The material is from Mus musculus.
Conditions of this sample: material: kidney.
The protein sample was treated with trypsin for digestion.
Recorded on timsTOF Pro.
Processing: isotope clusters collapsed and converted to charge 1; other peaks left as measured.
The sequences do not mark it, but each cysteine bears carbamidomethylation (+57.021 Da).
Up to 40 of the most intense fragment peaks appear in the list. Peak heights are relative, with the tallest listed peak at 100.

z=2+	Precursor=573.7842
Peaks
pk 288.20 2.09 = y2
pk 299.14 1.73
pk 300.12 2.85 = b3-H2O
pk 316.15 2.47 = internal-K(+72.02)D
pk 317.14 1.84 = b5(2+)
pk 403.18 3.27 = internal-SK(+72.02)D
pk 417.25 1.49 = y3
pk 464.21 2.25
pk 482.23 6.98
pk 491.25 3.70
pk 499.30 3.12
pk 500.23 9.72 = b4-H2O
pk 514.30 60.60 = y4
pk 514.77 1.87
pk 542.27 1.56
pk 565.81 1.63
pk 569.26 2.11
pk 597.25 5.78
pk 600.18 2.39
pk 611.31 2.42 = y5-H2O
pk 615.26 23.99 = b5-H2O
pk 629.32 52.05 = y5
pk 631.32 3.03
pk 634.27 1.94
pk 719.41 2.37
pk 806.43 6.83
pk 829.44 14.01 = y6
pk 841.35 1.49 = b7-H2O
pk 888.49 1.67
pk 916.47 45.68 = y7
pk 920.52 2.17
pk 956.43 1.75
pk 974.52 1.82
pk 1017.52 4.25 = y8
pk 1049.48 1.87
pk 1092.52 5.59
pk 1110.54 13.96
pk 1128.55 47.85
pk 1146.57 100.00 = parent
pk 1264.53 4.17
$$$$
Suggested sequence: ETSK(+72.02)DPELR [0.90]
PTMs: lactylation on K4
Monoisotopic mass: 1145.5564 Da
Error: -2.3 ppm
Explained intensity: 72%
Bonds covered: 7 of 8
Protein match: Sepiapterin reductase (Spr, Q64105)
Residues: 212-220
Species: Mus musculus
Observed mass: 1145.554 Da
Stretches of unproven order: L8-R9